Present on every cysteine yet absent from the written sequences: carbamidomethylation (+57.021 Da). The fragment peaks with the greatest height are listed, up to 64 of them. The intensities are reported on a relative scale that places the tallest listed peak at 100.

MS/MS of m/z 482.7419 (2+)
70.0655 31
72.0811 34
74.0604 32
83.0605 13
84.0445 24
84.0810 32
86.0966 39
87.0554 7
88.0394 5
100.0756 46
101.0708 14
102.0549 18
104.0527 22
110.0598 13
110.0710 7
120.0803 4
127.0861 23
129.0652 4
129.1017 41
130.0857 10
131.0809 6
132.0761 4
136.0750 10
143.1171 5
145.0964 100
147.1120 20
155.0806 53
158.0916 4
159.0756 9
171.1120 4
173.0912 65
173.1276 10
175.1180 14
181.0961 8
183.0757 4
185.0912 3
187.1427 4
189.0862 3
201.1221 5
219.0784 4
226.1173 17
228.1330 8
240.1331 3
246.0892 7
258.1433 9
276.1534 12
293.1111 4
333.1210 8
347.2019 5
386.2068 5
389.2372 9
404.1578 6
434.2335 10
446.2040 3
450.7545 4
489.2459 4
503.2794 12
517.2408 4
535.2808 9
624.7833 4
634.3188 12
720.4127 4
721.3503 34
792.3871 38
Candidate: ATASMNLEK (almost certain)
Molecular formula: C39H69N11O15S
Calculated monoisotopic mass: 963.4695 Da
Mass error: -0.3 ppm
Matched intensity: 67%
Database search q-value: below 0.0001
Protein's organism: Sparus aurata
Residues whose order the peaks leave open: A1-T2
Labelled peaks: y1 = 147.11, y2 = 276.15, y3 = 389.24, y4 = 503.28, y5 = 634.32, y6 = 721.35, y7 = 792.39, b2 = 173.09, y1-H2O = 129.10, y1-NH3 = 130.09, y2-H2O = 258.14, b2-H2O = 155.08, b3-H2O = 226.12, a2 = 145.10, int. AS-CO = 131.08, int. AS = 159.08, int. SM = 219.08, int. NL = 228.13, int. MN = 246.09, int. SMN = 333.12, int. ASMN = 404.16, int. SMNL = 446.20, immonium T = 74.06, immonium E-H2O = 84.04, immonium K-NH3 = 84.08, immonium L/I = 86.10, immonium N = 87.06, immonium E = 102.05, immonium M = 104.05

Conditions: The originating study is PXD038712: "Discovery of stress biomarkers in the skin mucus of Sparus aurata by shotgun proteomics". The sample under study is from Sparus aurata. Recorded for this sample: material: skin mucus; treatment: hypoxia. The digesting enzyme was trypsin. What were the spectra measured on? Q Exactive.